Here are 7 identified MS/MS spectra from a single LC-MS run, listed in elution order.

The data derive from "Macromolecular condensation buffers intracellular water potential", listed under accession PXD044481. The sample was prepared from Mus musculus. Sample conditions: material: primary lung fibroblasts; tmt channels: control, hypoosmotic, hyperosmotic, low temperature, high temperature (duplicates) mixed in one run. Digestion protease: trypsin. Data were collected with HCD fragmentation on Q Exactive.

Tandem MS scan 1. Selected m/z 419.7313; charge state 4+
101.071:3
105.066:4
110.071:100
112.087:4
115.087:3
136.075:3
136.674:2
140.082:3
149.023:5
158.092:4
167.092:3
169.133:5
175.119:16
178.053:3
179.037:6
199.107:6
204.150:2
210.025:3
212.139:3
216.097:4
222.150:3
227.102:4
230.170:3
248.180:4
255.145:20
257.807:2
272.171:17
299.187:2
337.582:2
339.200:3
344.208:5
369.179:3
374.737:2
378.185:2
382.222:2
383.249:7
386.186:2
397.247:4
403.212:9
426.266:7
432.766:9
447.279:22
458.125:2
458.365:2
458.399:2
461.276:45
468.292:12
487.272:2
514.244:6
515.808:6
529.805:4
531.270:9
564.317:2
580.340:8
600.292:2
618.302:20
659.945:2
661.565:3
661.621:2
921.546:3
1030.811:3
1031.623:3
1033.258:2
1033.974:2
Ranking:
1. [+229.1629]-GRPGPVAGHSQMPR, 0.99
Marked peaks:
m/z 175.119: y1 +R
m/z 272.171: y2 +P
m/z 403.212: y3 +M
m/z 531.270: y4 +Q
m/z 618.302: y5 +S
m/z 378.185: y6^2 +H
m/z 222.150: b2^2 +[+229.1629]-GR
m/z 299.187: b4^2 +PG
m/z 397.247: b6^2 +PV
m/z 432.766: b7^2 +A
m/z 921.546: b8 +G
m/z 461.276: b8^2
m/z 529.805: b9^2 +H
m/z 158.092: y1-17
m/z 255.145: y2-17
m/z 386.186: y3-17
m/z 514.244: y4-17
m/z 600.292: y5-18
m/z 369.179: y6-18^2
m/z 426.266: b2-17
m/z 580.340: b4-17
m/z 339.200: b5-17^2
m/z 564.317: b10-18^2
m/z 216.097: internal SQ
m/z 101.071: imm. Q
m/z 110.071: imm. H
m/z 112.087: imm. R-17
m/z 230.170: tag ion

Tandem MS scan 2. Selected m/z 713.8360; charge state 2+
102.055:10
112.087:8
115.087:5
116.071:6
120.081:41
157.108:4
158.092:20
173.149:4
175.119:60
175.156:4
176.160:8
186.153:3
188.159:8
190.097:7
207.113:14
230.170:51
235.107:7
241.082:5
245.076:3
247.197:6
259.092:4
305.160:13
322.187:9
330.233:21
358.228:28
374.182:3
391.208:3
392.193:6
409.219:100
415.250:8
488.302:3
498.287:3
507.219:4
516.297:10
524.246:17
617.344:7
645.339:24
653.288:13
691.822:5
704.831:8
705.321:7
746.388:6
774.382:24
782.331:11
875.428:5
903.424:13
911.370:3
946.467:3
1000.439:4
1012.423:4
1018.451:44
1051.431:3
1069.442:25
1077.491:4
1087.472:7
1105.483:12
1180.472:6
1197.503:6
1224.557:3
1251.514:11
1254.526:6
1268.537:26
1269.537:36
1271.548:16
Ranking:
1. [+229.1629]-QGTEEEDSFR, 0.99
Marked peaks:
m/z 175.119: y1 +R
m/z 322.187: y2 +F
m/z 409.219: y3 +S
m/z 524.246: y4 +D
m/z 653.288: y5 +E
m/z 782.331: y6 +E
m/z 911.370: y7 +E
m/z 1012.423: y8 +T
m/z 1069.442: y9 +G
m/z 358.228: b1 +[+229.1629]-Q
m/z 415.250: b2 +G
m/z 516.297: b3 +T
m/z 645.339: b4 +E
m/z 774.382: b5 +E
m/z 903.424: b6 +E
m/z 1018.451: b7 +D
m/z 1105.483: b8 +S
m/z 157.108: y1-18
m/z 158.092: y1-17
m/z 305.160: y2-17
m/z 391.208: y3-18
m/z 392.193: y3-17
m/z 507.219: y4-17
m/z 1051.431: y9-18
m/z 498.287: b3-18
m/z 1000.439: b7-18
m/z 1087.472: b8-18
m/z 330.233: a1
m/z 488.302: a3
m/z 617.344: a4
m/z 746.388: a5
m/z 875.428: a6
m/z 1077.491: a8
m/z 704.831: parent-18^2
m/z 705.321: parent-17^2
m/z 207.113: internal SF-28
m/z 235.107: internal SF
m/z 241.082: internal EE-18
m/z 245.076: internal ED
m/z 259.092: internal EE
m/z 102.055: imm. E
m/z 112.087: imm. R-17
m/z 120.081: imm. F
m/z 230.170: tag ion

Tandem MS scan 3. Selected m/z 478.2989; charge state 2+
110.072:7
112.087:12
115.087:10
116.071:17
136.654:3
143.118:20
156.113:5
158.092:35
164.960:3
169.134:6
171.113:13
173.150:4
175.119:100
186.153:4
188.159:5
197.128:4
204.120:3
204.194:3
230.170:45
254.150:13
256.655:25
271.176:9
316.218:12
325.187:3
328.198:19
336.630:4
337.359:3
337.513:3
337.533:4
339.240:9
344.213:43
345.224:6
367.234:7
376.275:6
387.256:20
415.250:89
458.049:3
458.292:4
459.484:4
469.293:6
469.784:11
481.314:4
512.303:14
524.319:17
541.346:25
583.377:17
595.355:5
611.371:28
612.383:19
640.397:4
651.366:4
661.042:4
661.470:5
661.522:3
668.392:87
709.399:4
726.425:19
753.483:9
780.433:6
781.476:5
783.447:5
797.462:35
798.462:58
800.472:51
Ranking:
1. [+229.1629]-NAPVGIR, 0.99
Marked peaks:
m/z 175.119: y1 +R
m/z 345.224: y3 +GI
m/z 541.346: y5 +PV
m/z 271.176: y5^2
m/z 612.383: y6 +A
m/z 344.213: b1 +[+229.1629]-N
m/z 415.250: b2 +A
m/z 512.303: b3 +P
m/z 611.371: b4 +V
m/z 668.392: b5 +G
m/z 781.476: b6 +I
m/z 158.092: y1-17
m/z 328.198: y3-17
m/z 524.319: y5-17
m/z 595.355: y6-17
m/z 651.366: b5-17
m/z 316.218: a1
m/z 387.256: a2
m/z 583.377: a4
m/z 640.397: a5
m/z 753.483: a6
m/z 469.293: parent-18^2
m/z 469.784: parent-17^2
m/z 143.118: internal GI-28
m/z 169.134: internal PV-28
m/z 171.113: internal GI
m/z 197.128: internal PV
m/z 254.150: internal PVG
m/z 325.187: internal APVG
m/z 367.234: internal PVGI
m/z 112.087: imm. R-17
m/z 230.170: tag ion

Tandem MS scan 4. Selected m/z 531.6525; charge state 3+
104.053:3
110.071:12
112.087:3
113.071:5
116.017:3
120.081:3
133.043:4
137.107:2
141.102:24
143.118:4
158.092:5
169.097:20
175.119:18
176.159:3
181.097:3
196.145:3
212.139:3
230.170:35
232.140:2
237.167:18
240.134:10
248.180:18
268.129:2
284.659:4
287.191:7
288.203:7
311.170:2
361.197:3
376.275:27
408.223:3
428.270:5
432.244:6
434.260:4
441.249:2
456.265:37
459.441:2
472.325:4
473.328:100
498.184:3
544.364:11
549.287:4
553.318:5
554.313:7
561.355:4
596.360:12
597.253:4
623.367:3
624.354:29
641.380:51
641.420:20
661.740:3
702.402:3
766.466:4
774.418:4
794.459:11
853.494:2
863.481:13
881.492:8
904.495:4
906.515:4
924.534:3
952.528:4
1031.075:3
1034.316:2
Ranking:
1. [+42.0106]-PEPAK[+229.1629]SAPAPK[+229.1629], 0.99
Marked peaks:
m/z 376.275: y1 +K[+229.1629]
m/z 473.328: y2 +P
m/z 237.167: y2^2
m/z 544.364: y3 +A
m/z 641.420: y4 +P
m/z 794.459: b5
m/z 881.492: b6 +S
m/z 441.249: b6^2
m/z 952.528: b7 +A
m/z 863.481: b6-18
m/z 432.244: b6-18^2
m/z 766.466: a5
m/z 853.494: a6
m/z 924.534: a7
m/z 240.134: internal APA
m/z 230.170: tag ion

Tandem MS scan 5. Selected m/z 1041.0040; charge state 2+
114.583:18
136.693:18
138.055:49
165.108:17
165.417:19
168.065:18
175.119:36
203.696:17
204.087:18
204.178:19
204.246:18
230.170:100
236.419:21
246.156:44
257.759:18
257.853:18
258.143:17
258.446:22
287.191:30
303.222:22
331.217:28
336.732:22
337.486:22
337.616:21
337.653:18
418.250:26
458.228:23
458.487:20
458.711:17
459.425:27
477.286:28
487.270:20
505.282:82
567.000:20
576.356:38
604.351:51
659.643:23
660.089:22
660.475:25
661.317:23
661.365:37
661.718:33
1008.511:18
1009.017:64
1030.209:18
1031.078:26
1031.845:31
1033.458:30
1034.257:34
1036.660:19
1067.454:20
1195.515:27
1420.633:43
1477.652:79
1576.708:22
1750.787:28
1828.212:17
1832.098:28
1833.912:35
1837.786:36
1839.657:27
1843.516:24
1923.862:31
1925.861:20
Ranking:
1. [+229.1629]-TSSVGPGAGAGSVMGC[+57.0215]TEAR, 0.90
Marked peaks:
m/z 175.119: y1 +R
m/z 246.156: y2 +A
m/z 1067.454: y10
m/z 1195.515: y12 +GA
m/z 1420.633: y15 +PGA
m/z 1477.652: y16 +G
m/z 1576.708: y17 +V
m/z 1750.787: y19 +SS
m/z 331.217: b1 +[+229.1629]-T
m/z 418.250: b2 +S
m/z 505.282: b3 +S
m/z 604.351: b4 +V
m/z 661.365: b5 +G
m/z 487.270: b3-18
m/z 303.222: a1
m/z 477.286: a3
m/z 576.356: a4
m/z 230.170: tag ion

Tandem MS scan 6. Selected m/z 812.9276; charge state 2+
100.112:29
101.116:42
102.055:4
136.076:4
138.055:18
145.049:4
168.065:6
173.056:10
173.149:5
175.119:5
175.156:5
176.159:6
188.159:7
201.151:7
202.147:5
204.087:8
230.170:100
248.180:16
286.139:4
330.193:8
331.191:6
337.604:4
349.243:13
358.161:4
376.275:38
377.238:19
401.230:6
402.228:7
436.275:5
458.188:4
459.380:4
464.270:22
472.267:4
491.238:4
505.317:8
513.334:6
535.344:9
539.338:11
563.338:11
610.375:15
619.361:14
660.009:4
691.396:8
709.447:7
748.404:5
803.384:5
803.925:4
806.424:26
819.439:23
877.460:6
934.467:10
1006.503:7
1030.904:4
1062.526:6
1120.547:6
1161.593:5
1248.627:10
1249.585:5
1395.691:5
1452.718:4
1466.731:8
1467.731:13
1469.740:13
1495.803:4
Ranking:
1. [+229.1629]-FSVQDAENEK[+229.1629], 0.90
Marked peaks:
m/z 376.275: y1 +K[+229.1629]
m/z 505.317: y2 +E
m/z 619.361: y3 +N
m/z 748.404: y4 +E
m/z 819.439: y5 +A
m/z 934.467: y6 +D
m/z 1062.526: y7 +Q
m/z 1161.593: y8 +V
m/z 1248.627: y9 +S
m/z 377.238: b1 +[+229.1629]-F
m/z 464.270: b2 +S
m/z 563.338: b3 +V
m/z 691.396: b4 +Q
m/z 806.424: b5 +D
m/z 877.460: b6 +A
m/z 1006.503: b7 +E
m/z 1120.547: b8 +N
m/z 1249.585: b9 +E
m/z 349.243: a1
m/z 436.275: a2
m/z 535.344: a3
m/z 803.925: parent-18^2
m/z 102.055: imm. E
m/z 230.170: tag ion

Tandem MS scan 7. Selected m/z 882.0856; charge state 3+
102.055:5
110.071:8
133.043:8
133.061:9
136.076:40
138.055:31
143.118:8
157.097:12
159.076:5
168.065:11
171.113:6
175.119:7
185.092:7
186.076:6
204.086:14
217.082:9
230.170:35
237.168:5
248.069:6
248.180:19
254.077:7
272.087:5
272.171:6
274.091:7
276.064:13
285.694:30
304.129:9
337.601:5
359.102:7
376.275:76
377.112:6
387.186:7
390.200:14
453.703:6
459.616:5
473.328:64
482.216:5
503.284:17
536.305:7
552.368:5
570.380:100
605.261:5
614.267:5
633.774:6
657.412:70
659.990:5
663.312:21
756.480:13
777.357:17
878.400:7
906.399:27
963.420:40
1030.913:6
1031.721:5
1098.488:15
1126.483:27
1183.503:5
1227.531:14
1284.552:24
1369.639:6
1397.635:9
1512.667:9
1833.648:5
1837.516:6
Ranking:
1. [+229.1629]-C[+57.0215]IC[+57.0215]NEGYTGIDC[+57.0215]SEVSPPK[+229.1629], 0.99
Marked peaks:
m/z 376.275: y1 +K[+229.1629]
m/z 473.328: y2 +P
m/z 237.168: y2^2
m/z 570.380: y3 +P
m/z 285.694: y3^2
m/z 657.412: y4 +S
m/z 756.480: y5 +V
m/z 390.200: b1 +[+229.1629]-C[+57.0215]
m/z 503.284: b2 +I
m/z 663.312: b3 +C[+57.0215]
m/z 777.357: b4 +N
m/z 906.399: b5 +E
m/z 963.420: b6 +G
m/z 1126.483: b7 +Y
m/z 1227.531: b8 +T
m/z 1284.552: b9 +G
m/z 1397.635: b10 +I
m/z 1512.667: b11 +D
m/z 552.368: y3-18
m/z 878.400: a5
m/z 1098.488: a7
m/z 1369.639: a10
m/z 143.118: internal GI-28
m/z 157.097: internal SP-28
m/z 159.076: internal TG
m/z 171.113: internal GI
m/z 185.092: internal SP
m/z 217.082: internal SE
m/z 248.069: internal C[+57.0215]S
m/z 276.064: internal DC[+57.0215]
m/z 359.102: internal C[+57.0215]SE-18
m/z 377.112: internal C[+57.0215]SE
m/z 387.186: internal TGID
m/z 102.055: imm. E
m/z 133.043: imm. C(cam)
m/z 136.076: imm. Y
m/z 230.170: tag ion